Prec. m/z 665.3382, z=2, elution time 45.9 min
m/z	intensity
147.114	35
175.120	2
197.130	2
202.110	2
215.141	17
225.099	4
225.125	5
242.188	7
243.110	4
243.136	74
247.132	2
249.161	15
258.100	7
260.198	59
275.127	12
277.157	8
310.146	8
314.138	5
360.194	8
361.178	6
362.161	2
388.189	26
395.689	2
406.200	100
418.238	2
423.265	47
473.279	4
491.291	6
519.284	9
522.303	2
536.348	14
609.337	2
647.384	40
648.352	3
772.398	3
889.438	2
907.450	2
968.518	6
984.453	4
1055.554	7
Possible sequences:
1. HHSPVYSVIM[+31.9898]K [favoured]
Matched peaks:
406.200 y(3)-NH3
147.114 y(1)
275.127 b(2)
310.146 y(2)
360.194 internal PVY
1055.554 y(9)
361.178 b(6)(2+)
968.518 y(8)
772.398 y(6)
522.303 y(4)
362.161 b(3)
609.337 y(5)
395.689 b(7)-H2O(2+)
889.438 b(8)-H2O
247.132 a(2)
907.450 b(8)

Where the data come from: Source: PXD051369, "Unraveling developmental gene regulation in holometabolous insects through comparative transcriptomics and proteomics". The sample material stems from Bombyx mori. Recorded for this sample: material: whole animal; time: egg, freshly laid (white); stage: egg. The digesting enzyme was trypsin. The measurements used Orbitrap Exploris 480 as the mass spectrometer and HCD for fragmentation.